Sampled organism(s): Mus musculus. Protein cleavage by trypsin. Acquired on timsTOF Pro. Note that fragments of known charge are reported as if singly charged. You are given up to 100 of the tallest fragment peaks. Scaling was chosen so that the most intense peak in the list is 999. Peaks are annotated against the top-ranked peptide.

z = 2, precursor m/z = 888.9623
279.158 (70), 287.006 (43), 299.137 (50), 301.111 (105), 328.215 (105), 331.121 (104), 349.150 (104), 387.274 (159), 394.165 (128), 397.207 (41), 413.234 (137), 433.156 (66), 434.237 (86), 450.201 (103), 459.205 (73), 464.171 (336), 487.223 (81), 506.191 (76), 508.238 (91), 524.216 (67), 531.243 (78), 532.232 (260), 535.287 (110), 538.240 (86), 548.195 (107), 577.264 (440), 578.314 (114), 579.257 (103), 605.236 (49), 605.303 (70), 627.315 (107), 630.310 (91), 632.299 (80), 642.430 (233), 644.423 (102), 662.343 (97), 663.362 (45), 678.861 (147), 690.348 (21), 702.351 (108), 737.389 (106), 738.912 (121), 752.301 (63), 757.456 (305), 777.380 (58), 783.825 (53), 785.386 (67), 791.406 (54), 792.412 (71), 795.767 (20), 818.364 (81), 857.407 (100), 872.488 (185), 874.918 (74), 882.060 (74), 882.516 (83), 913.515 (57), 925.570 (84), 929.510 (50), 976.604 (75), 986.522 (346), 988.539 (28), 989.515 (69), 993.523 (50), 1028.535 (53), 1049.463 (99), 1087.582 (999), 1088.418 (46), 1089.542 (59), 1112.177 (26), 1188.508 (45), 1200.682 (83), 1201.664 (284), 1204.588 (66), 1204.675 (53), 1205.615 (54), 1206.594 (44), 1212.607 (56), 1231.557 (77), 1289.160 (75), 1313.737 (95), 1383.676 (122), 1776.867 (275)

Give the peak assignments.
301.11 [b3], 349.15 [internal GQY], 387.27 [y3], 464.17 [b4], 535.29 [y11-H2O 2+], 577.26 [b5], 642.43 [y6], 690.35 [b6], 738.91 [y14 2+], 757.46 [y7], 791.41 [b7], 872.49 [y8], 929.51 [y9], 986.52 [y10], 1087.58 [y11], 1200.68 [y12], 1313.74 [y13]

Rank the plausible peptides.
DGQYLLTGGDN(deam)GVVIVR
Estimated probability: 0.99

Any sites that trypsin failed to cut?
Missed cleavages: none.

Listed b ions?
b3, b4, b5, b6 and b7.